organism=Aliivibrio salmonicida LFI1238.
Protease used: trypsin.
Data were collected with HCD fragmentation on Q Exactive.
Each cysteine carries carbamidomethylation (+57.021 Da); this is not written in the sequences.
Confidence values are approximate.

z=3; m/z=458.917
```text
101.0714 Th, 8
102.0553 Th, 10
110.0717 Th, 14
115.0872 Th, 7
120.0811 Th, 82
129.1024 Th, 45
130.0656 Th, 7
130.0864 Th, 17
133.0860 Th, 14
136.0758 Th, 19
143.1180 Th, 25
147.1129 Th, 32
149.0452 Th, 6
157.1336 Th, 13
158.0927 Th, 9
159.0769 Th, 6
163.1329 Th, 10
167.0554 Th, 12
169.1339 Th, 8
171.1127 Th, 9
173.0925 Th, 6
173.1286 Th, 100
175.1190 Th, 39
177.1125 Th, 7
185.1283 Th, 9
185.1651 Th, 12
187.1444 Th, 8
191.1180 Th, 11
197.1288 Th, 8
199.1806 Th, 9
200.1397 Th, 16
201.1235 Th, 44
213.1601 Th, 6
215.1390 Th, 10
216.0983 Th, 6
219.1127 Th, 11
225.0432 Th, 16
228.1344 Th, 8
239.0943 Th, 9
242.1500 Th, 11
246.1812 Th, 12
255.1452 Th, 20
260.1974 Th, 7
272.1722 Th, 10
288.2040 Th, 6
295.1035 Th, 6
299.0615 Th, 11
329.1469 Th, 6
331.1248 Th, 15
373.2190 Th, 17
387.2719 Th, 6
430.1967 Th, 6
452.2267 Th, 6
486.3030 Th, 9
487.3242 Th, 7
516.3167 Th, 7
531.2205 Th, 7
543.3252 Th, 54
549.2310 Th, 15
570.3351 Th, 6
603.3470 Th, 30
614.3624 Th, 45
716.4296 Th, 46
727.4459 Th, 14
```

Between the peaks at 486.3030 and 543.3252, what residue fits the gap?
Taking the difference yields 57.0222, in agreement with glycine (G), residue mass 57.0215.

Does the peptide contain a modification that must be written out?
No, none.

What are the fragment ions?
120.0811 [immonium F]; 158.0927 [y1-NH3]; 175.1190 [y1]; 191.1180 [a2]; 219.1127 [b2]; 242.1500 [internal-LAG]; 255.1452 [y2-NH3]; 272.1722 [y2]; 329.1469 [internal-NDV]; 331.1248 [internal-TND]; 373.2190 [y3]; 430.1967 [internal-TNDV]; 486.3030 [y4]; 531.2205 [b5-H2O]; 543.3252 [y5]; 549.2310 [b5]; 614.3624 [y6]; 727.4459 [y7]

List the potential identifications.
FATNDVLAGLTPR [confident, 99%]

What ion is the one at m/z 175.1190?
The identity of the m/z 175.1190 peak is y1: the last residue (R), charge 1+.

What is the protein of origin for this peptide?
RNA polymerase sigma factor RpoD (rpoD, B6EM18), residues 539 to 551.

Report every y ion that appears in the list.
y1, y2, y3, y4, y5, y6 and y7.